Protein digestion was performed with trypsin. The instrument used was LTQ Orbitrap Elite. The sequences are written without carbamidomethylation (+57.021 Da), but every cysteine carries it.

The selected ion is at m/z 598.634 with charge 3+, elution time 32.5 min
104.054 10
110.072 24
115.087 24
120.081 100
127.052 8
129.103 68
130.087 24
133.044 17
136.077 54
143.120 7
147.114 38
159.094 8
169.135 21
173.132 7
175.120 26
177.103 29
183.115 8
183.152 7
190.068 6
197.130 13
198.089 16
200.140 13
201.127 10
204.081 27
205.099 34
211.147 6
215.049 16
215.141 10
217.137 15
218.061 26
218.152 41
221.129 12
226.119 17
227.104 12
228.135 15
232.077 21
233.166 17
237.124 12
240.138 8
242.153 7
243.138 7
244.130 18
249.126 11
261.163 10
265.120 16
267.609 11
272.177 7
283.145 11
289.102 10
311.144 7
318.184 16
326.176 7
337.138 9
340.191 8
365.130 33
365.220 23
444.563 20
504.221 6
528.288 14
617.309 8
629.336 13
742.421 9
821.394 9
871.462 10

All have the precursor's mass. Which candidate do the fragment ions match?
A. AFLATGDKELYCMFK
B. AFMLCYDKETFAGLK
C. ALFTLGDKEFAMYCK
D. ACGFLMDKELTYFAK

Answer: D, ACGFLMDKELTYFAK. Matching b and y ions: 1 for A, 1 for B, 1 for C and 9 for D.

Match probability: 99%
Peak labels:
147.114 y1
218.152 y2
365.220 y3
183.115 y3^2
528.288 y4
629.336 y5
742.421 y6
871.462 y7
232.077 b2
289.102 b3
129.103 y1-H2O
130.087 y1-NH3
200.140 y2-H2O
201.127 y2-NH3
204.081 a2
318.184 internal GFL
365.130 internal CGF
104.054 imm M
120.081 imm F
133.044 imm C(cam)
136.077 imm Y